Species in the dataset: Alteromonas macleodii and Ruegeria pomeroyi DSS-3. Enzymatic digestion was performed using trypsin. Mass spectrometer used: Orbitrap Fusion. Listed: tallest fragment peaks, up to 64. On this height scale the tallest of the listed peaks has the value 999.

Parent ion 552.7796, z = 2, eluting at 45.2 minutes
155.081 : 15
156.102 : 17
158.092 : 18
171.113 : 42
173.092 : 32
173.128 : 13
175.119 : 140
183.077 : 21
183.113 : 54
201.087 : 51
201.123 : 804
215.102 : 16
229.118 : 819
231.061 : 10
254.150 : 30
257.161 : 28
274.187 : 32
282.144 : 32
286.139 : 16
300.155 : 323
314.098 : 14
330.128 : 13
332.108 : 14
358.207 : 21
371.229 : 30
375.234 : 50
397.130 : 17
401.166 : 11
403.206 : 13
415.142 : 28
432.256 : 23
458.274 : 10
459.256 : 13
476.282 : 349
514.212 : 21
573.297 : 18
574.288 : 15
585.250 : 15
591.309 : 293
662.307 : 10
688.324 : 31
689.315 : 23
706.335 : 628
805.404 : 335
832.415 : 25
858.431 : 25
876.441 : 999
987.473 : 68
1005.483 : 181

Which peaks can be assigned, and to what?
  876.441 y8+
  229.118 b2+
  201.123 a2+
  706.335 y6+
  476.282 y4+
  805.404 y7+
  300.155 b3+
  591.309 y5+
  1005.483 y9+
  175.119 y1+
  987.473 y9-H2O+
  201.087 internal EA
  375.234 y3+
  171.113 internal AV
  173.092 internal EA-CO
  282.144 b3-H2O+
  274.187 y2+
  688.324 y6-H2O+
  257.161 y2-NH3+
  858.431 y8-H2O+
  689.315 y6-NH3+
  183.077 internal EA-H2O
  358.207 y3-NH3+
  573.297 y5-H2O+
  158.092 y1-NH3+
  286.139 internal AVD
  215.102 internal VD
  574.288 y5-NH3+
  314.098 internal DDT-H2O
  332.108 internal DDT
  330.128 internal VDD
  459.256 y4-NH3+
  403.206 y7++
  401.166 internal AVDD
  231.061 internal DD
  458.274 y4-H2O+

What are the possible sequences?
1) VEAVDDTTVR, probability 0.99

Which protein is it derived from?
Oligopeptide ABC transporter, periplasmic oligopeptide-binding protein (SPO0706, Q5LVJ5, Ruegeria pomeroyi), residues 203 to 212.

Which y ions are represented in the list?
y1, y2, y3, y4, y5, y6, y7, y8 and y9.

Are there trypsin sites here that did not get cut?
Zero.